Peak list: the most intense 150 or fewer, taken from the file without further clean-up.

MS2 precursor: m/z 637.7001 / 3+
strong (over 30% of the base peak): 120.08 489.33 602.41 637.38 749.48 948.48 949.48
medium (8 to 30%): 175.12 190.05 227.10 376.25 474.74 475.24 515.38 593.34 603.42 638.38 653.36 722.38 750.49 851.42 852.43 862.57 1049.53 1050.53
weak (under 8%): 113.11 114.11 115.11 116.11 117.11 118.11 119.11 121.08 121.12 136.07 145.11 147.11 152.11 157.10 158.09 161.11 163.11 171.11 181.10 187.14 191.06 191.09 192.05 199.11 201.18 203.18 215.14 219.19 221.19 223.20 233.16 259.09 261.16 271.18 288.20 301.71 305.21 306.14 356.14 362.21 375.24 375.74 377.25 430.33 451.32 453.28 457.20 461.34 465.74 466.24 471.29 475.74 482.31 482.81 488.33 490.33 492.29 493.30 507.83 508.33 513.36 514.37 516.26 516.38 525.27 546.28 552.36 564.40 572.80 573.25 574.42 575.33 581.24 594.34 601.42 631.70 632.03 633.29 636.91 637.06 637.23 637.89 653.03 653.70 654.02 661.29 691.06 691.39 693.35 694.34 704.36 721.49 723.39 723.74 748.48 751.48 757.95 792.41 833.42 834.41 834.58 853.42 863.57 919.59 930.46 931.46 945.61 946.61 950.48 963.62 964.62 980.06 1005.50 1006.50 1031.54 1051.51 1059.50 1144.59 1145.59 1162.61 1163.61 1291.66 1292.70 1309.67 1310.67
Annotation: 602.41 -> b3, 948.48 -> y8, 749.48 -> b4, 949.48 -> y8 13C, 489.33 -> b2, 376.25 -> b1, 750.49 -> b4 13C, 722.38 -> y6, 474.74 -> y8^2, 851.42 -> y7, 603.42 -> b3 13C, 1049.53 -> y9, 862.57 -> b5, 593.34 -> y5, 227.10 -> internal PE, 175.12 -> y1, 852.43 -> y7 13C, 1050.53 -> y9 13C, 475.24 -> y8^2 13C, 723.39 -> y6 13C, 199.11 -> internal TP, 121.12 -> tag reporter, 490.33 -> b2 13C, 492.29 -> y4, 116.11 -> tag reporter, 863.57 -> b5 13C, 721.49 -> a4, 119.11 -> tag reporter, 215.14 -> internal LT, 574.42 -> a3, 113.11 -> tag reporter, 356.14 -> internal PEE, 461.34 -> a2, 594.34 -> y5 13C, 114.11 -> tag reporter, 233.16 -> internal LF-28, 963.62 -> b6, 950.48 -> y8 13C2, 833.42 -> y7-18, 1162.61 -> y10, 117.11 -> tag reporter, 115.11 -> tag reporter, 931.46 -> y8-17, 631.70 -> precursor-18^3, 261.16 -> internal LF, 575.33 -> y5-18, 118.11 -> tag reporter, 1144.59 -> y10-18, 1163.61 -> y10 13C, 465.74 -> y8-18^2, 632.03 -> precursor-18^3 13C, 945.61 -> b6-18, 362.21 -> internal FLT, 1145.59 -> y10-18 13C, 946.61 -> b6-18 13C, 704.36 -> y6-18, 171.11 -> internal TP-28, 466.24 -> y8-18^2 13C, 525.27 -> y9^2, 964.62 -> b6 13C, 1291.66 -> y11-18, 516.26 -> y9-18^2, 572.80 -> y10-18^2, 493.30 -> y4 13C, 834.58 -> a5, 187.14 -> internal LT-28, 271.18 -> y2-17, 259.09 -> internal EE, 181.10 -> internal TP-18, 288.20 -> y2, 1310.67 -> y11 13C, 475.74 -> y8^2 13C2, 377.25 -> b1 13C, 306.14 -> internal TGF, 158.09 -> y1-17, 1309.67 -> y11
First choice: [iTRAQ8plex]-ALLFLTPEETGFLR
Confidence: 0.99
Matched intensity: 63%
Cleavages seen: 12 of 13
Organism: Phaeodactylum tricornutum
Precursor neutral mass: 1910.078 Da
Order not shown by the fragments: G11-F12

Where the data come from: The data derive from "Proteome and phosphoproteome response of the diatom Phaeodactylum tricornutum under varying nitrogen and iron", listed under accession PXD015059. Material from Phaeodactylum tricornutum was analysed. The sample: material: cells. Proteins were digested with trypsin. MS instrument: LTQ Orbitrap Velos.